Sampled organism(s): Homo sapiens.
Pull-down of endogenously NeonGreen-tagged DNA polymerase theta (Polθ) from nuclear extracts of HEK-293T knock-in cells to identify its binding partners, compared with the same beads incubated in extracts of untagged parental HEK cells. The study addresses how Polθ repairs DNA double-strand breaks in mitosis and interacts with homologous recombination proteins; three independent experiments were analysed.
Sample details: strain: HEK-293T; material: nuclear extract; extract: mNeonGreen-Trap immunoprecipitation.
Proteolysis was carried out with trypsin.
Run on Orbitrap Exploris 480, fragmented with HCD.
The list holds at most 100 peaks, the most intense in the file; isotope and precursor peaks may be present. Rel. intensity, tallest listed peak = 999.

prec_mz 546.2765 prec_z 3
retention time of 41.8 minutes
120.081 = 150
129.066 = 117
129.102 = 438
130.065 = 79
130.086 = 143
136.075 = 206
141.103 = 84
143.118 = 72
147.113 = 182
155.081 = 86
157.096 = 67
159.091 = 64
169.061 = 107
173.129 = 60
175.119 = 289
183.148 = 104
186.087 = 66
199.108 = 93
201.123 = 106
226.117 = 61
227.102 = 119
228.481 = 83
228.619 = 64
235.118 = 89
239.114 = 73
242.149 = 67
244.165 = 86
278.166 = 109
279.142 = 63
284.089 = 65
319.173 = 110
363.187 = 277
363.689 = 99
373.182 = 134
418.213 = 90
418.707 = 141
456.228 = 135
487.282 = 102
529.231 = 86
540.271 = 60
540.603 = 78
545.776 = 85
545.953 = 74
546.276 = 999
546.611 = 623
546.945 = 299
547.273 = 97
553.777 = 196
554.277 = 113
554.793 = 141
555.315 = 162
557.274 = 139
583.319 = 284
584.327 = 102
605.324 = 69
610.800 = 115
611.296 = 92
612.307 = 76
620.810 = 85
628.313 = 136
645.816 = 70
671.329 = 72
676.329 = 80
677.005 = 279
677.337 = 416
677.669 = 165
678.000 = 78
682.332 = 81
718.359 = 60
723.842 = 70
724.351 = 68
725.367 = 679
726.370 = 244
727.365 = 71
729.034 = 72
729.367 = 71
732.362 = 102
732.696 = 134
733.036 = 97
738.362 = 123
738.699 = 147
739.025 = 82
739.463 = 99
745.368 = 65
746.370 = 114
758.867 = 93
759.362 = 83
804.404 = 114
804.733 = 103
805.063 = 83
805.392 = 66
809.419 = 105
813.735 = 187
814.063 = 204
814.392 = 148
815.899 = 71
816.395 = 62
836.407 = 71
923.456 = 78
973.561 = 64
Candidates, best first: {"GAERDLYRDTWVR": "90%"}
Modifications: none
Elemental formula: C71H109N23O22
Calculated mass: 1635.8118 Da
Precursor error: -2.5 ppm
Cleavages seen: 6 of 12
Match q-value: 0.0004
Residues whose order the peaks leave open: G1-A2, E3-R4, L6-R8, D9-W11
Peak assignments: b_2 at 129.066, immonium Y at 136.075, immonium W at 159.091, y_1 at 175.119, b_5 at 529.231, prec-H2O(3+) at 540.271, prec-NH3(3+) at 540.603, prec(3+) at 546.276, prec(3+) iso1 at 546.611, prec(3+) iso2 at 546.945, y_8(2+) at 554.793, y_9(2+) at 612.307, y_5 at 676.329, b_11(2+) at 682.332, y_11-NH3(2+) at 746.370